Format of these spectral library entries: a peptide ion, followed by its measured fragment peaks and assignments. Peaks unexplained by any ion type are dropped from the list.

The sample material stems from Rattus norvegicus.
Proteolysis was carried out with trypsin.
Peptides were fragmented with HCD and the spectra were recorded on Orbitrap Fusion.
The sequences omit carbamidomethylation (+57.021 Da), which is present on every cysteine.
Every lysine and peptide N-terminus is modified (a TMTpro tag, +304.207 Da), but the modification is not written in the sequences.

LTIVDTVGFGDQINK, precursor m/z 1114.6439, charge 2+
1423.782: 105 <b11+ M+1> | 1422.777: 66 <b11+> | 1382.761: 60 <y10+> | 1281.713: 79 <y9+> | 1183.646: 328 <y8+ M+1>
1182.645: 252 <y8+> | 1125.622: 99 <y7+> | 1103.664: 111 <b8+> | 1046.642: 110 <b7+> | 1028.630: 135 <b7-H2O+>
978.554: 189 <y6+> | 947.574: 212 <b6+> | 929.562: 111 <b6-H2O+> | 921.532: 67 <y5+> | 846.525: 526 <b5+>
806.505: 285 <y4+> | 789.479: 136 <y4-NH3+> | 788.497: 47 <y4-H2O+> | 731.499: 439 <b4+> | 703.505: 52 <a4+>
678.447: 268 <y3+> | 632.430: 596 <b3+> | 614.419: 194 <b3-H2O+> | 604.435: 169 <a3+> | 565.363: 829 <y2+>
548.336: 77 <y2-NH3+> | 519.346: 870 <b2+> | 501.336: 157 <b2-H2O+> | 451.320: 668 <y1+> | 418.298: 1000 <b1+>
390.303: 427 <a1+> | 305.214: 781 <intact tag> | 301.114: 59 <internal GDQ> | 215.139: 44 <internal TI> | 120.081: 55 <imm. F>
P(correct): 0.99

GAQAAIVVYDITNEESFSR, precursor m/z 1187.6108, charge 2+
1814.899: 61 <y16+ M+1> | 1813.893: 45 <y16+> | 1742.863: 153 <y15+> | 1671.822: 76 <y14+> | 1558.734: 243 <y13+>
1459.670: 240 <y12+> | 1360.602: 231 <y11+> | 1292.718: 151 <b10+> | 1197.537: 176 <y10+> | 1082.510: 913 <y9+>
1014.626: 206 <b8+> | 969.427: 128 <y8+> | 915.558: 442 <b7+> | 868.379: 103 <y7+> | 851.352: 101 <y7-NH3+>
816.489: 616 <b6+> | 788.495: 77 <a6+> | 754.336: 92 <y6+> | 703.405: 1000 <b5+> | 675.410: 99 <a5+>
632.368: 681 <b4+> | 625.294: 215 <y5+> | 604.374: 167 <a4+> | 561.331: 662 <b3+> | 533.336: 188 <a3+>
496.251: 359 <y4+> | 433.273: 445 <b2+> | 409.219: 61 <y3+> | 405.278: 197 <a2+> | 362.236: 412 <b1+>
334.241: 46 <a1+> | 305.214: 326 <intact tag> | 245.125: 49 <y2-NH3+> | 175.119: 259 <y1+> | 158.092: 49 <y1-NH3+>
120.081: 67 <imm. F>
P(correct): 0.99

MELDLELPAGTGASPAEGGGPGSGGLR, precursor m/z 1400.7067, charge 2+
1653.800: 435 <y20+ M+1> | 1652.797: 294 <y20+> | 1485.710: 96 <y18+ M+1> | 1484.703: 84 <y18+> | 1327.641: 95 <y16+ M+1>
1326.635: 80 <y16+> | 1199.582: 80 <y14+ M+1> | 1198.584: 76 <y14+> | 1148.615: 282 <b7+> | 1120.623: 84 <a7+>
1111.549: 205 <y13+> | 1035.535: 912 <b6+> | 906.491: 397 <b5+> | 814.416: 350 <y10+> | 793.409: 1000 <b4+>
678.381: 349 <b3+> | 626.325: 62 <y7-NH3+> | 565.298: 599 <b2+> | 537.303: 102 <a2+> | 436.255: 437 <b1+>
408.260: 157 <a1+> | 402.246: 67 <y4+> | 305.215: 160 <intact tag> | 175.119: 103 <y1+>
P(correct): 0.99

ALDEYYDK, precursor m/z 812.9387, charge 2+
1249.626: 143 <y7+> | 1174.558: 361 <b7+> | 1136.542: 166 <y6+> | 1059.531: 213 <b6+> | 1031.537: 75 <a6+>
1021.516: 222 <y5+> | 1003.505: 71 <y5-H2O+> | 896.468: 390 <b5+> | 892.473: 268 <y4+> | 868.473: 205 <a5+>
803.931: 21 <precursor-H2O++> | 733.405: 621 <b4+> | 729.410: 346 <y3+> | 705.409: 123 <a4+> | 604.362: 890 <b3+>
566.347: 340 <y2+> | 489.335: 316 <b2+> | 461.341: 105 <a2+> | 451.320: 1000 <y1+> | 408.140: 37 <internal DEY>
376.251: 923 <b1+> | 358.160: 27 <internal LDE> | 348.256: 305 <a1+> | 305.214: 507 <intact tag> | 245.077: 28 <internal DE>
229.118: 24 <internal LD> | 136.076: 52 <imm. Y>
P(correct): 0.99

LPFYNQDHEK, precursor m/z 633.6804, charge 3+
1481.735: 31 <y9+> | 1182.610: 62 <b7+> | 1074.551: 35 <y6+> | 939.527: 47 <b5+> | 832.448: 92 <y4+>
825.483: 85 <b4+> | 797.489: 53 <a4+> | 765.320: 83 <internal PFYNQD> | 741.371: 191 <y9++> | 732.859: 52 <y9-NH3++>
732.365: 32 <y9-H2O++> | 717.421: 186 <y3+> | 662.420: 329 <b3+> | 619.310: 67 <y7++> | 580.362: 325 <y2+>
562.352: 59 <y2-H2O+> | 537.779: 33 <y6++> | 522.235: 39 <internal PFYN> | 515.351: 34 <b2+> | 472.244: 31 <y5-NH3++>
471.751: 37 <y5-H2O++> | 451.320: 445 <y1+> | 418.298: 1000 <b1+> | 416.728: 36 <y4++> | 408.192: 50 <internal PFY>
390.303: 274 <a1+> | 359.214: 192 <y3++> | 358.136: 26 <internal NQD> | 305.214: 275 <intact tag> | 278.113: 56 <internal YN>
267.108: 52 <internal HE> | 253.093: 44 <internal DH> | 245.128: 115 <internal PF> | 243.109: 38 <internal NQ> | 225.098: 37 <internal DH-CO>
217.133: 101 <internal PF-CO> | 136.076: 276 <imm. Y>
P(correct): 0.99